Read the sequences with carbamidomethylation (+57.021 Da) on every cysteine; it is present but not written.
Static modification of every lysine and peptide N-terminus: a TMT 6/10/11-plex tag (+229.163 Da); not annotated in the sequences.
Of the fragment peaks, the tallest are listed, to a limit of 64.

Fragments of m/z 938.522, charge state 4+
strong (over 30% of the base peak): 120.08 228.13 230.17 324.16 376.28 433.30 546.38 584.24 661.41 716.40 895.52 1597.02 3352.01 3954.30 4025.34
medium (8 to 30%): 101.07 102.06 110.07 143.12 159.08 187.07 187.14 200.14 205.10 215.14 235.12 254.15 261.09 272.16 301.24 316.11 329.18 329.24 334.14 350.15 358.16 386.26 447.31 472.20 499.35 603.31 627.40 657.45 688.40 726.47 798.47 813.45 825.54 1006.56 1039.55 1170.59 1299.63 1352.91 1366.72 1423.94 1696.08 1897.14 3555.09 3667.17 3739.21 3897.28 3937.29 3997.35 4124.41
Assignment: NVCLPPEMEVALTEDQVPALKTEAPLAK
Estimated confidence: 90%
Elemental formula: C158[13C]12H283N36[15N]3O50S2 | Protein's organism: Homo sapiens | Observed mass: 3750.059 Da
Annotation: y1 (376.28), y2 (447.31), y4 (657.45), y11 (1597.02), y12 (1696.08), b3 (603.31), b4 (716.40), b5 (813.45), b7 (1039.55), b8 (1170.59), b9 (1299.63), a4 (688.40), internal PPE (324.16), internal EDQV (472.20), internal PPEME (584.24), immonium Q (101.07), immonium E (102.06), whole tag (230.17)

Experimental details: The sample under study is from Homo sapiens. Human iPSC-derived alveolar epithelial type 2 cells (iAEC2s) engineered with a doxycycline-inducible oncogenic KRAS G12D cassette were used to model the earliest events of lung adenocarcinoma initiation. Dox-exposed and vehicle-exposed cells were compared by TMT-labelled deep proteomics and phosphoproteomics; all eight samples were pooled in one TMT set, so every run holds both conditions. Experimental condition: strain: iPSC line with NKX2-1 GFP and SFTPC tdTomato reporters; material: iPSC-derived alveolar epithelial type 2 cells; genotype: doxycycline-inducible KRAS G12D in AAVS1; extract: whole proteome; tmt mix: doxycycline vs vehicle. Proteolytic enzyme: trypsin. Instrument | Q Exactive HF-X. Where isotope peaks gave a fragment's charge, it was converted to its singly charged m/z.